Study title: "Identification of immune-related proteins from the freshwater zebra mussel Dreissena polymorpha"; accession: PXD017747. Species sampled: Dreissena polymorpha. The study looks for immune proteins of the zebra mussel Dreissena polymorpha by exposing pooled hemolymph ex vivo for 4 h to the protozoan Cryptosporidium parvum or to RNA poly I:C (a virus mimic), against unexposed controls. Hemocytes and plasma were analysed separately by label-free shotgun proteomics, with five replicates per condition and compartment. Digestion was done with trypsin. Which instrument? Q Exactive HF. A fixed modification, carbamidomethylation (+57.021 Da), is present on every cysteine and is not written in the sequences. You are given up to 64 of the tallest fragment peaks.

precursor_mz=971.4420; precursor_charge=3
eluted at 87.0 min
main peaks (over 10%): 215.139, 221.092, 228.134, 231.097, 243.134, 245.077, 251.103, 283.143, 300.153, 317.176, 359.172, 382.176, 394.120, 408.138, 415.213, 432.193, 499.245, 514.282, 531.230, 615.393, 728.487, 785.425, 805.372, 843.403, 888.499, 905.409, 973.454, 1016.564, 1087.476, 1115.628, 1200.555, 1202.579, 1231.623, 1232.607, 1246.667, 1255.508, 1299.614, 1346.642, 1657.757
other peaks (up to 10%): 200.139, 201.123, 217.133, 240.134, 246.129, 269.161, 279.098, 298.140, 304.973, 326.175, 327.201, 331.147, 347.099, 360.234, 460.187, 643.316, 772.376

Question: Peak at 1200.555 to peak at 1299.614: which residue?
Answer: A difference of 99.059 is observed; it matches valine (V), residue mass 99.068.

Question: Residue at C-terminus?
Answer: Lysine [K].

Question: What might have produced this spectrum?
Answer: IEGCIAGFDEYMNLVLDEAEEVHMK
Certainty: firm

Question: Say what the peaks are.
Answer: 215.139: a2; 243.134: b2; 300.153: b3; 327.201: NLV internal; 347.099: EGC internal; 359.172: MNL internal; 408.138: DEY internal; 415.213: y3; 432.193: a4; 460.187: b4; 514.282: y4; 643.316: y5; 772.376: y6; 843.403: y7; 1087.476: y9; 1200.555: y10; 1255.508: b11; 1299.614: y11

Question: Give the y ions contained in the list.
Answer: y3, y4, y5, y6, y7, y9, y10 and y11.